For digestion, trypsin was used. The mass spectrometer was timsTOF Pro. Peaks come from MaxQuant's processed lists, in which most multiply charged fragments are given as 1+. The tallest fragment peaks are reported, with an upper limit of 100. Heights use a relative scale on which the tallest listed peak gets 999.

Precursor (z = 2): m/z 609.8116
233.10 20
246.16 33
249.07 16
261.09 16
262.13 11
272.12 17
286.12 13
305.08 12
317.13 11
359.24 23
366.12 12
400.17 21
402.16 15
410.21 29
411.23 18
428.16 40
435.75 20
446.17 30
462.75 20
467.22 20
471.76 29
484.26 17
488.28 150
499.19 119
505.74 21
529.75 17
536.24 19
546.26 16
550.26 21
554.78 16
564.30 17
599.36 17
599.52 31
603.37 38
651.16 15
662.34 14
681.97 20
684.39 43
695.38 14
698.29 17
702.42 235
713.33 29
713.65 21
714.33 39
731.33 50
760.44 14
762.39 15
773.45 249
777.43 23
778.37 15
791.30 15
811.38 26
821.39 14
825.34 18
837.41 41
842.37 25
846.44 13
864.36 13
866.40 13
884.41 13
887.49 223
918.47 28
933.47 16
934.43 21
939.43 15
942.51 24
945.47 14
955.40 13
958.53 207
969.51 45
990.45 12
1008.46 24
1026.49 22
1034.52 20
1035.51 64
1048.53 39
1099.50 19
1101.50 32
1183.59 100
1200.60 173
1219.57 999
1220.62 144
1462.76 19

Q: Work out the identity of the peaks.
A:
mz,ion
233.10,a2
246.16,y2
261.09,b2
317.13,MAN internal
359.24,y3
428.16,b4-18
446.17,b4
488.28,y4
499.19,b5-18
684.39,y5-18
702.42,y5
713.33,b6-18
714.33,b6-17
731.33,b6
773.45,y6
842.37,b7-18
887.49,y7
958.53,y8
1026.49,b9-18

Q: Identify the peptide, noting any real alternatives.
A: EMANAK[hydroxyisobutyryl]EIAR, highly likely, 90%

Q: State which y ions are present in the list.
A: y2, y3, y4, y5, y6, y7 and y8.